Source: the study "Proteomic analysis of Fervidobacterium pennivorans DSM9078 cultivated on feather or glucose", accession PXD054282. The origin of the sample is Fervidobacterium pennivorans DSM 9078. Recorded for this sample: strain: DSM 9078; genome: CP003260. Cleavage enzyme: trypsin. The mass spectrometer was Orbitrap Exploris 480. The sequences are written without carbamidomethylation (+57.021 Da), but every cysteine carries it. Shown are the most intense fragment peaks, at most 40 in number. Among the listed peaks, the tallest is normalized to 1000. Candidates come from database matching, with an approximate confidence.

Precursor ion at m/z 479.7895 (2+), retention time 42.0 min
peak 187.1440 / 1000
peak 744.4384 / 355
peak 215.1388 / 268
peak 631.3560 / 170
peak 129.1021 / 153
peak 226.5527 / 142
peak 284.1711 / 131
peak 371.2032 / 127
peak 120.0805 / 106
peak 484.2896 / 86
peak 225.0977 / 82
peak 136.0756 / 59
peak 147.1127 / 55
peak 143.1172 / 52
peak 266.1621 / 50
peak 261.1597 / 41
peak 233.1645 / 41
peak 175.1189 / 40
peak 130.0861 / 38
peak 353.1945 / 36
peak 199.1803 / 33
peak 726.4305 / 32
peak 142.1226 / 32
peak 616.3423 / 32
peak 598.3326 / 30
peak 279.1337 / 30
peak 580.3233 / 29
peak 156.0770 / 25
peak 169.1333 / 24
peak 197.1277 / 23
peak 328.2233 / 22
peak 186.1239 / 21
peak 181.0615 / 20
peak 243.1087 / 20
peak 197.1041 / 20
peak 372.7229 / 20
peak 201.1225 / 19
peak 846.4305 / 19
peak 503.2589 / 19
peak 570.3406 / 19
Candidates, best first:
  TILFISHK	99%
Modified residues: none; Chemical formula: C46H75N11O11; Calculated monoisotopic mass: 957.5648 Da; Mass error: -0.3 ppm; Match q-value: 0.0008; From protein: ATPase component of uncharacterized ABC-type transporter (Ferpe_0005, H9U9H5); Protein positions: 211-218; Precursor neutral mass: 957.564 Da; Order taken from the database: T1-I2
Ions assigned:
  120.0805 F immonium
  129.1021 y1-H2O
  130.0861 y1-NH3
  147.1127 y1
  187.1440 a2
  197.1041 int. SH-CO
  197.1277 b2-H2O
  201.1225 int. IS
  215.1388 b2
  225.0977 int. SH
  233.1645 int. LF-CO
  261.1597 int. LF
  266.1621 y2-H2O
  284.1711 y2
  328.2233 b3
  353.1945 y3-H2O
  371.2032 y3
  372.7229 y6 2+
  484.2896 y4
  631.3560 y5
  726.4305 y6-H2O
  744.4384 y6